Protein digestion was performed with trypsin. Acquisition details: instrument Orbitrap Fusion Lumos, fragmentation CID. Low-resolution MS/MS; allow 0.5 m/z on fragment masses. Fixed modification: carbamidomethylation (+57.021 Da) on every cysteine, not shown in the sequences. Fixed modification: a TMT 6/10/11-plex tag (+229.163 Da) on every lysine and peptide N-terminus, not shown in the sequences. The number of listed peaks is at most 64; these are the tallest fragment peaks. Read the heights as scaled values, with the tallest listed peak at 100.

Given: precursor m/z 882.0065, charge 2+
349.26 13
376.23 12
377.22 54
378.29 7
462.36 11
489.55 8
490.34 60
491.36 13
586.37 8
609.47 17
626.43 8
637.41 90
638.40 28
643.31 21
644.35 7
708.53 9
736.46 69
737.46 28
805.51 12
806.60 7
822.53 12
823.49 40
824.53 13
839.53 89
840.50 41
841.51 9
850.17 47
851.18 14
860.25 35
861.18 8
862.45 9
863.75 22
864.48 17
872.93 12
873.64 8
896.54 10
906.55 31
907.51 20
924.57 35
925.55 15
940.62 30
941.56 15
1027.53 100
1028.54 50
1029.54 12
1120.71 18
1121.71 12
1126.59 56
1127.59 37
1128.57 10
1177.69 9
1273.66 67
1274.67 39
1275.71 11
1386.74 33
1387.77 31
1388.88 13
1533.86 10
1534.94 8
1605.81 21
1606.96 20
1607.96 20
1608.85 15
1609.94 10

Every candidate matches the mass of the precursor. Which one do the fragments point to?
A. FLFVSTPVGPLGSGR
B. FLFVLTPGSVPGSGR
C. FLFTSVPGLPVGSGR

It's A: FLFVSTPVGPLGSGR. b and y ions matched: 18 for A, 10 for B and 10 for C.

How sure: secure
Identified fragments:
| m/z | ion |
|---|---|
| 349.26 | a(1) |
| 376.23 | y(4) |
| 377.22 | b(1) |
| 378.29 | b(1) isotope |
| 462.36 | a(2) |
| 490.34 | b(2) |
| 491.36 | b(2) isotope |
| 586.37 | y(6) |
| 609.47 | a(3) |
| 626.43 | y(7)-17 |
| 637.41 | b(3) |
| 638.40 | b(3) isotope |
| 643.31 | y(7) |
| 644.35 | y(7) isotope |
| 708.53 | a(4) |
| 736.46 | b(4) |
| 737.46 | b(4) isotope |
| 805.51 | b(5)-18 |
| 806.60 | b(5)-18 isotope |
| 822.53 | y(9)-17 |
| 823.49 | b(5) |
| 824.53 | b(5) isotope |
| 839.53 | y(9) |
| 840.50 | y(9) isotope |
| 872.93 | precursor-18(2+) |
| 896.54 | a(6) |
| 906.55 | b(6)-18 |
| 907.51 | b(6)-18 isotope |
| 924.57 | b(6) |
| 925.55 | b(6) isotope |
| 940.62 | y(10) |
| 941.56 | y(10) isotope |
| 1027.53 | y(11) |
| 1028.54 | y(11) isotope |
| 1120.71 | b(8) |
| 1121.71 | b(8) isotope |
| 1126.59 | y(12) |
| 1127.59 | y(12) isotope |
| 1177.69 | b(9) |
| 1273.66 | y(13) |
| 1386.74 | y(14) |